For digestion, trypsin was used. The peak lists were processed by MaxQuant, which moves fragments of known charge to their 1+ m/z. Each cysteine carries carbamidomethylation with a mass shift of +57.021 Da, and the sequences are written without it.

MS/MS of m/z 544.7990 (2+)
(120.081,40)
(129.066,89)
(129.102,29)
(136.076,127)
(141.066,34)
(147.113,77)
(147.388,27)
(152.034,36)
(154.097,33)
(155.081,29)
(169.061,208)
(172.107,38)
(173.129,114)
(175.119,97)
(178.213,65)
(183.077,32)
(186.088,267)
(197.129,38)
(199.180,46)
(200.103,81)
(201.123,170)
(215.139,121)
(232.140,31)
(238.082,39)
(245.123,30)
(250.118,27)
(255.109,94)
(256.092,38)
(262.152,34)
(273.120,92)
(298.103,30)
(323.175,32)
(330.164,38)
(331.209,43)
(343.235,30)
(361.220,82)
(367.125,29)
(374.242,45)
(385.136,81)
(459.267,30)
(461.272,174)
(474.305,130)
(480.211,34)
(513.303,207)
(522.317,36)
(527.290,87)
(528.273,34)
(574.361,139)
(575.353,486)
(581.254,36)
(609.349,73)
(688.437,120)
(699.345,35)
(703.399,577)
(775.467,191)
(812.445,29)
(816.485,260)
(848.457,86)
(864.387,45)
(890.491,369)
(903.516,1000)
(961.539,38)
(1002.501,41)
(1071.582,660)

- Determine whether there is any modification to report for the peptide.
  No, none to report.

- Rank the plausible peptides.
  #1 GQSIELSGGIK (confidence 99%)

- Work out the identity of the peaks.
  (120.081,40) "unknown"
(129.066,89) "unknown"
(129.102,29) "y1-H2O"
(136.076,127) "unknown"
(141.066,34) "unknown"
(147.113,77) "y1"
(147.388,27) "unknown"
(152.034,36) "unknown"
(154.097,33) "unknown"
(155.081,29) "unknown"
(169.061,208) "b2-NH3"
(172.107,38) "unknown"
(173.129,114) "unknown"
(175.119,97) "unknown"
(178.213,65) "unknown"
(183.077,32) "unknown"
(186.088,267) "b2"
(197.129,38) "unknown"
(199.180,46) "unknown"
(200.103,81) "unknown"
(201.123,170) "unknown"
(215.139,121) "unknown"
(232.140,31) "unknown"
(238.082,39) "unknown"
(245.123,30) "a3"
(250.118,27) "unknown"
(255.109,94) "b3-H2O"
(256.092,38) "b3-NH3"
(262.152,34) "unknown"
(273.120,92) "b3"
(298.103,30) "unknown"
(323.175,32) "unknown"
(330.164,38) "int. SIE"
(331.209,43) "unknown"
(343.235,30) "unknown"
(361.220,82) "unknown"
(367.125,29) "unknown"
(374.242,45) "y4"
(385.136,81) "unknown"
(459.267,30) "unknown"
(461.272,174) "y5"
(474.305,130) "unknown"
(480.211,34) "unknown"
(513.303,207) "unknown"
(522.317,36) "unknown"
(527.290,87) "unknown"
(528.273,34) "unknown"
(574.361,139) "y6"
(575.353,486) "unknown"
(581.254,36) "unknown"
(609.349,73) "unknown"
(688.437,120) "unknown"
(699.345,35) "unknown"
(703.399,577) "y7"
(775.467,191) "unknown"
(812.445,29) "unknown"
(816.485,260) "y8"
(848.457,86) "unknown"
(864.387,45) "unknown"
(890.491,369) "unknown"
(903.516,1000) "y9"
(961.539,38) "unknown"
(1002.501,41) "unknown"
(1071.582,660) "unknown"

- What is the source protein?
  Tyrosine-protein phosphatase non-receptor type 23-like (LOC113493135, A0A7E5VEN6, Trichoplusia ni), residues 1569 to 1579 (shared; other genes: 1).

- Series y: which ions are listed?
  y1, y4, y5, y6, y7, y8 and y9.

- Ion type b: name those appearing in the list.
  b2 and b3.

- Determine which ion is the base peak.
  The m/z 903.516 peak is y9, meaning the last 9 residues (SIELSGGIK), charge 1+.